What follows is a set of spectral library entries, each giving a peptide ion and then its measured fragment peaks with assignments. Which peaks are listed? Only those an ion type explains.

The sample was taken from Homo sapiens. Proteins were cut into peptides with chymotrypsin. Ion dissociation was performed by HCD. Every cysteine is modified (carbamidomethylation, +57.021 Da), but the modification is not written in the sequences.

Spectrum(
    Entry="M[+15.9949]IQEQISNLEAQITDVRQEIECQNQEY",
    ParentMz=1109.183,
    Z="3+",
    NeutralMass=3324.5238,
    mz_array=[182.08, 233.13, 243.11, 258.11, 261.13, 289.10, 293.11, 372.15, 386.17, 389.19, 421.17, 439.18, 518.23, 531.20, 553.23, 646.29, 759.37, 841.32, 846.40, 960.45, 970.36, 1073.53, 1185.55, 1202.58, 1273.61, 1401.67, 1496.65, 1811.79],
    intensity_array=[31, 46, 41, 34, 28, 17, 59, 32, 22, 59, 36, 17, 40, 23, 26, 75, 100, 38, 17, 28, 24, 63, 23, 32, 23, 18, 31, 19],
    assignment=["y1", "a2", "QN internal", "QE internal", "b2", "CQ internal", "y2-H2O", "NQE internal", "QEQ internal", "b3", "y3-H2O", "y3", "b4", "CQNQ internal", "y4", "b5", "b6", "y6", "b7", "b8", "y7", "b9", "b10-NH3", "b10", "b11", "b12", "y11", "y14"]
)
Conf.: confident

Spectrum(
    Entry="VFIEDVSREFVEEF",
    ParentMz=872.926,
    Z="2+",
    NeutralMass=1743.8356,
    mz_array=[166.09, 219.15, 229.12, 241.08, 247.14, 259.09, 277.12, 295.13, 358.16, 360.23, 406.16, 538.28, 604.30, 946.50, 955.45, 1042.49, 1075.54, 1141.55, 1194.62, 1222.61, 1256.58, 1293.69, 1321.68, 1385.63, 1450.72, 1498.71, 1579.77],
    intensity_array=[64, 48, 14, 15, 85, 21, 76, 11, 17, 13, 13, 18, 11, 17, 10, 38, 52, 19, 14, 79, 32, 35, 100, 55, 72, 39, 11],
    assignment=["y1", "a2", "VE internal", "EE-H2O internal", "b2", "EE internal", "y2-H2O", "y2", "IED internal", "b3", "y3-H2O", "b9++", "b5", "b8", "y7", "y8", "b9", "y9", "a10", "b10", "y10", "a11", "b11", "y11", "b12", "y12", "b13"]
)
Conf.: confident